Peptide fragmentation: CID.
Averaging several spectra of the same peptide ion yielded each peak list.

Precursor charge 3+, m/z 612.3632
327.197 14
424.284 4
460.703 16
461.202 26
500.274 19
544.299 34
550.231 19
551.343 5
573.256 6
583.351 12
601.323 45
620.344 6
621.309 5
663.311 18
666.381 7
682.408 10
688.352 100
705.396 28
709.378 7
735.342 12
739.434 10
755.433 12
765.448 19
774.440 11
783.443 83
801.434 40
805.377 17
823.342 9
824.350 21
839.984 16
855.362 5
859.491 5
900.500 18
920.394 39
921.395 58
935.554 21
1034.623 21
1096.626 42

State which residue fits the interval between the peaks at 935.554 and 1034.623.
They sit 99.069 apart, and that matches valine (V) (residue mass 99.068).

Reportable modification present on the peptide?
No reportable modification.

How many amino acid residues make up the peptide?
Length: 20 residues.

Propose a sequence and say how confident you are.
- GVIGVGQKPVVISGPSGVGK | 99%

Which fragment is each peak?
| m/z | ion |
|---|---|
| 544.299 | y6+ |
| 601.323 | y7+ |
| 688.352 | y8+ |
| 801.434 | y9+ |
| 900.500 | y10+ |
| 1096.626 | y12+ |
| 705.396 | y15++ |
| 783.443 | y17++ |
| 839.984 | y18++ |
| 327.197 | b4+ |
| 739.434 | b8+ |
| 935.554 | b10+ |
| 1034.623 | b11+ |
| 774.440 | y17-H2O++ |
| 424.284 | internal KPVV |